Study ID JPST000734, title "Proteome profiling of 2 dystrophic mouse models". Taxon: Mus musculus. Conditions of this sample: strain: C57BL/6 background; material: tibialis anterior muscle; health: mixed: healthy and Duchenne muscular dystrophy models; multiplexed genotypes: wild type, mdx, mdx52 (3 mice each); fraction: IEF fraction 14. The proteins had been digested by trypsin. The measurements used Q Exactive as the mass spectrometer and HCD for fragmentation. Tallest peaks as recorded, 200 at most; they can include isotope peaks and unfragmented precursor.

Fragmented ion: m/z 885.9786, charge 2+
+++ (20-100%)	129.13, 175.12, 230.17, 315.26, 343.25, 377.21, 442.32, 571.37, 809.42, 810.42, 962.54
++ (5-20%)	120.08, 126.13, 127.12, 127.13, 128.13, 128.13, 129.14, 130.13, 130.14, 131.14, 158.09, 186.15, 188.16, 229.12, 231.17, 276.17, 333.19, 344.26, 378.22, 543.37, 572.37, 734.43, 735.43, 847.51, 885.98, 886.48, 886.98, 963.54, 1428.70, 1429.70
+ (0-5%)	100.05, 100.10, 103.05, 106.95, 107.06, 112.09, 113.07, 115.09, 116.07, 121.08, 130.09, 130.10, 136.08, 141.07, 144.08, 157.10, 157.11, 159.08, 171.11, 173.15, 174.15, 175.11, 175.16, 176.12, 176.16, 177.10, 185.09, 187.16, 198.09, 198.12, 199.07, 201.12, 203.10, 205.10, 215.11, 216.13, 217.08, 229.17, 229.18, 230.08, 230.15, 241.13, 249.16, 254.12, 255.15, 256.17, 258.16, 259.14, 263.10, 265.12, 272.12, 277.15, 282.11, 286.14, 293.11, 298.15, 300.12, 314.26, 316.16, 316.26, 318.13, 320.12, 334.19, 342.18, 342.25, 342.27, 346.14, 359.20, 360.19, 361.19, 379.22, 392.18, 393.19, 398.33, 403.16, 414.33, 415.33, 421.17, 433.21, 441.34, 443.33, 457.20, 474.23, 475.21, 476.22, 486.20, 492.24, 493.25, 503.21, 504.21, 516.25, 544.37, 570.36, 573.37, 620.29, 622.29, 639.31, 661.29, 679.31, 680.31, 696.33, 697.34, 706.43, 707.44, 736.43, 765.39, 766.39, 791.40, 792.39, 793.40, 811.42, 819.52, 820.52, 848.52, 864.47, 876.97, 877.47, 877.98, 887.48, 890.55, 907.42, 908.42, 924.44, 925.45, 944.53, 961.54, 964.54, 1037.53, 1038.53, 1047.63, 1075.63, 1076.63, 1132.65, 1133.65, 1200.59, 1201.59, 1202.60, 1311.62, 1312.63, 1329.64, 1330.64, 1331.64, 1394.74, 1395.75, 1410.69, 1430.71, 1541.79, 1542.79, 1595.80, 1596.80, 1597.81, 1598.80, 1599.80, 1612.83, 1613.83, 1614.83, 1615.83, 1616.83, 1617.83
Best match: (+229.16)-IVEYLDIGFDTTR - secure
Mods: a TMT 6/10/11-plex tag on the N-terminus
Calculated mass: 1769.9403 Da
Mass error: +1.3 ppm
Explained intensity: 88%
Bonds covered: 12 of 12
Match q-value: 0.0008
Protein's organism: Mus musculus
Stretches of unproven order: none
Labelled peaks: 112.09 -> imm R-NH3, 120.08 -> imm F, 121.08 -> imm F isotope, 126.13 -> tag reporter, 127.12 -> tag reporter, 127.13 -> tag reporter, 128.13 -> tag reporter, 128.13 -> tag reporter, 129.13 -> tag reporter, 129.14 -> tag reporter, 130.13 -> tag reporter, 130.14 -> tag reporter, 131.14 -> tag reporter, 136.08 -> imm Y, 157.11 -> y(1)-H2O, 158.09 -> y(1)-NH3, 171.11 -> internal IG, 175.11 -> internal TT-CO, 175.12 -> y(1), 176.12 -> y(1) isotope, 177.10 -> internal GF-CO, 185.09 -> internal TT-H2O, 199.07 -> internal DT-H2O, 201.12 -> internal VE-CO, 203.10 -> internal TT, 205.10 -> internal GF, 217.08 -> internal DT, 229.12 -> internal VE, 230.17 -> cleaved tag, 231.17 -> cleaved tag isotope, 249.16 -> internal YL-CO, 258.16 -> y(2)-H2O, 259.14 -> y(2)-NH3, 263.10 -> internal FD, 265.12 -> internal EY-CO, 276.17 -> y(2), 277.15 -> internal YL, 286.14 -> internal DIG, 293.11 -> internal EY, 300.12 -> internal DTT-H2O, 315.26 -> a(1), 316.26 -> a(1) isotope, 318.13 -> internal DTT, 320.12 -> internal GFD, 343.25 -> b(1), 344.26 -> b(1) isotope, 359.20 -> y(3)-H2O, 360.19 -> y(3)-NH3, 361.19 -> y(3)-NH3 isotope, 377.21 -> y(3), 378.22 -> y(3) isotope, 379.22 -> y(3) 2nd isotope, 392.18 -> internal VEY, 393.19 -> internal VEY isotope, 414.33 -> a(2), 415.33 -> a(2) isotope, 421.17 -> internal GFDT, 433.21 -> internal DIGF, 442.32 -> b(2), 443.33 -> b(2) isotope, 474.23 -> y(4)-H2O, 475.21 -> y(4)-NH3, 476.22 -> y(4)-NH3 isotope, 492.24 -> y(4), 493.25 -> y(4) isotope, 543.37 -> a(3), 544.37 -> a(3) isotope, 571.37 -> b(3), 572.37 -> b(3) isotope, 573.37 -> b(3) 2nd isotope, 622.29 -> y(5)-NH3, 639.31 -> y(5), 679.31 -> y(6)-NH3, 680.31 -> y(6)-NH3 isotope, 696.33 -> y(6), 697.34 -> y(6) isotope, 706.43 -> a(4), 707.44 -> a(4) isotope, 734.43 -> b(4), 735.43 -> b(4) isotope, 736.43 -> b(4) 2nd isotope, 791.40 -> y(7)-H2O, 792.39 -> y(7)-NH3, 793.40 -> y(7)-NH3 isotope, 809.42 -> y(7), 810.42 -> y(7) isotope, 811.42 -> y(7) 2nd isotope, 819.52 -> a(5), 820.52 -> a(5) isotope, 847.51 -> b(5), 848.52 -> b(5) isotope, 876.97 -> precursor-H2O^2, 877.47 -> precursor-NH3^2, 877.98 -> precursor-NH3^2 isotope, 885.98 -> precursor^2, 886.48 -> precursor^2 isotope, 886.98 -> precursor^2 2nd isotope, 887.48 -> precursor^2 3rd isotope, 907.42 -> y(8)-NH3, 908.42 -> y(8)-NH3 isotope, 924.44 -> y(8), 925.45 -> y(8) isotope, 944.53 -> b(6)-H2O, 962.54 -> b(6), 963.54 -> b(6) isotope, 964.54 -> b(6) 2nd isotope, 1037.53 -> y(9), 1038.53 -> y(9) isotope, 1047.63 -> a(7), 1075.63 -> b(7), 1076.63 -> b(7) isotope, 1132.65 -> b(8), 1133.65 -> b(8) isotope, 1200.59 -> y(10), 1201.59 -> y(10) isotope, 1202.60 -> y(10) 2nd isotope, 1311.62 -> y(11)-H2O, 1312.63 -> y(11)-H2O isotope, 1329.64 -> y(11), 1330.64 -> y(11) isotope, 1331.64 -> y(11) 2nd isotope, 1394.74 -> b(10), 1395.75 -> b(10) isotope, 1410.69 -> y(12)-H2O, 1428.70 -> y(12), 1429.70 -> y(12) isotope, 1430.71 -> y(12) 2nd isotope